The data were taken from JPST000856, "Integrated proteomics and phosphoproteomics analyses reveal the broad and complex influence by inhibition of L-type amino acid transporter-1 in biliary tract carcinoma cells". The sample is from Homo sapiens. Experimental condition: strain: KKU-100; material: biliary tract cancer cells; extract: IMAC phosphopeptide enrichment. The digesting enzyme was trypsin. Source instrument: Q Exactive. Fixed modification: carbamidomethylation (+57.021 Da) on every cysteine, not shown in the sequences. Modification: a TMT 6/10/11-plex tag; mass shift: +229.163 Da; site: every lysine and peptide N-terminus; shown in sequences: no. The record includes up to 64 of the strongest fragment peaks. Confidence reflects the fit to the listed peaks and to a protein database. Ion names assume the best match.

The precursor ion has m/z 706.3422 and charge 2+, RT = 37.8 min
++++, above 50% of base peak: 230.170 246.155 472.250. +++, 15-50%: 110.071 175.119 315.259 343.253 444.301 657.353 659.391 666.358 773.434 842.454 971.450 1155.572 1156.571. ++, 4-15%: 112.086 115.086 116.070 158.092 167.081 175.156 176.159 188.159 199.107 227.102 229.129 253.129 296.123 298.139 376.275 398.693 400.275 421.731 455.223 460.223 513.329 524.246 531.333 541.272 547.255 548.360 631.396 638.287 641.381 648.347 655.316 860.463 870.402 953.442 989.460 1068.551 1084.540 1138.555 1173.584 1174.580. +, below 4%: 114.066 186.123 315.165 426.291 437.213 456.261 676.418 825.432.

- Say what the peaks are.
  y1 at 175.119, y2 at 246.155, y4 at 472.250, b1 at 343.253, b2 at 444.301, b3 at 531.333, b4 at 659.391, b5 at 773.434, y1-NH3 at 158.092, y2-NH3 at 229.129, y4-NH3 at 455.223, y5-H3PO4 at 541.272, y6-H3PO4 at 655.316, y8-H3PO4 at 870.402, y9-H3PO4 at 971.450, b2-H2O at 426.291, b4-H2O at 641.381, b6-H3PO4 at 842.454, b8-H3PO4 at 1068.551, a1 at 315.259, a4 at 631.396, precursor-H3PO4²⁺ at 657.353, int PE-CO at 199.107, int PE at 227.102, int PEA at 298.139, imm(R-NH3) at 112.086, cleaved tag at 230.170

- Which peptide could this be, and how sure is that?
  ITSQNS[Phospho]PEAR
Certainty: 0.99
Could also be: none close